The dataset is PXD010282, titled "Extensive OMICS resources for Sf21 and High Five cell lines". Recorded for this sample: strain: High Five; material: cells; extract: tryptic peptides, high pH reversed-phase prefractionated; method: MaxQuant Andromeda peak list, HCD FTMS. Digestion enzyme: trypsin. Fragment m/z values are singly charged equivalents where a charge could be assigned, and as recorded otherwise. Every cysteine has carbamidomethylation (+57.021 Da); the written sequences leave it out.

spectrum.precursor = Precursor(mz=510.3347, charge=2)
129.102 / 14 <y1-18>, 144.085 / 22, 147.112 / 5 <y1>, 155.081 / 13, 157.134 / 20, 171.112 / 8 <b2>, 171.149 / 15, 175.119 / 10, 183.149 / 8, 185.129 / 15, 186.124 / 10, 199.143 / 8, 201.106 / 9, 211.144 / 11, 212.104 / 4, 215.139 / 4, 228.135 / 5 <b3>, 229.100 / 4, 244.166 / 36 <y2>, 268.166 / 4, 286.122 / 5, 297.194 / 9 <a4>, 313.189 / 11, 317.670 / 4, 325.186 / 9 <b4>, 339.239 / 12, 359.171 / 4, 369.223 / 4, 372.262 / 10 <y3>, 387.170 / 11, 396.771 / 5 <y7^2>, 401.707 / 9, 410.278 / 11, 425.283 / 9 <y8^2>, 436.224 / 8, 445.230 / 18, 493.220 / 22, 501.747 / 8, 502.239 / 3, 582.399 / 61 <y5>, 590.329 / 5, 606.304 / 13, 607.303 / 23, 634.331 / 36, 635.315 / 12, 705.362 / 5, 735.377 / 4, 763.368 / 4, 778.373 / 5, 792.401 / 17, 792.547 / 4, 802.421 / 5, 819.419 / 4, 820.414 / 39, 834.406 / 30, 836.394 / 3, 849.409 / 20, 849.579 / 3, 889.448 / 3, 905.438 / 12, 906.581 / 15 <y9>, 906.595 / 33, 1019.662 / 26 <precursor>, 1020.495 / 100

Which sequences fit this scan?
IGGPLPIKPK [0.99]

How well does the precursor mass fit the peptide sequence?
Theoretical m/z = 510.3342, thus error = +0.9 ppm.

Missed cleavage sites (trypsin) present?
No missed sites.